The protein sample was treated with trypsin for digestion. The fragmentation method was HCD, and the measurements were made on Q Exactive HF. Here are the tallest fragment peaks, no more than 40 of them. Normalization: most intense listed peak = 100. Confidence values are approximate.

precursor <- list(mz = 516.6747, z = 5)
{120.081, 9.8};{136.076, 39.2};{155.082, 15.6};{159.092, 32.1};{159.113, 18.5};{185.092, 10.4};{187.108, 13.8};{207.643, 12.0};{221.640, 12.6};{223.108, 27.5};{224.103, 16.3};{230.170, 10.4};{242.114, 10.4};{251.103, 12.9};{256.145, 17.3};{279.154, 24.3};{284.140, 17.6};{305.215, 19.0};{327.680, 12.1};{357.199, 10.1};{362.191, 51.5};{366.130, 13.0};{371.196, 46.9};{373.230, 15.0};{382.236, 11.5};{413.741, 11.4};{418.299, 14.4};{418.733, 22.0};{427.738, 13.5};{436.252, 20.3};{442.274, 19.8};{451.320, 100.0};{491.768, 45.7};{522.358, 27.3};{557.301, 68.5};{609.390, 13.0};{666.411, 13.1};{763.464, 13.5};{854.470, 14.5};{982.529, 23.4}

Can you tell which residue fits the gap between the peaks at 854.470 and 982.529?
Gap: 128.059 | Match: glutamine (Q) | Residue mass: 128.059

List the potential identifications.
- (tmtpro)-HDPSLQPWSVSYDPGSAK(tmtpro) [confident]

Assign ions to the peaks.
Y immonium = 136.08, PG internal = 155.08, W immonium = 159.09, SV-CO internal = 159.11, PS internal = 185.09, SV internal = 187.11, b1^2+ = 221.64, SY-CO internal = 223.11, PGS-H2O internal = 224.10, PGS internal = 242.11, SY internal = 251.10, PW-CO internal = 256.15, b2^2+ = 279.15, PW internal = 284.14, cleaved tag = 305.22, b3^2+ = 327.68, b4-H2O^2+ = 362.19, SYD internal = 366.13, b4^2+ = 371.20, y5-H2O^2+ = 373.23, y5^2+ = 382.24, b5-H2O^2+ = 418.73, b5^2+ = 427.74, b1 = 442.27, y1 = 451.32, b6^2+ = 491.77, y2 = 522.36, b2 = 557.30, y3 = 609.39, y4 = 666.41, y5 = 763.46, b5 = 854.47, b6 = 982.53

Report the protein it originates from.
Carbonic anhydrase 3 (Ca3, P14141), residues 40 to 57.

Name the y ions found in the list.
y1, y2, y3, y4 and y5.

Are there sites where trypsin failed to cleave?
Zero missed sites.

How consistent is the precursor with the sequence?
Calculated m/z: 516.6735; error: +2.3 ppm.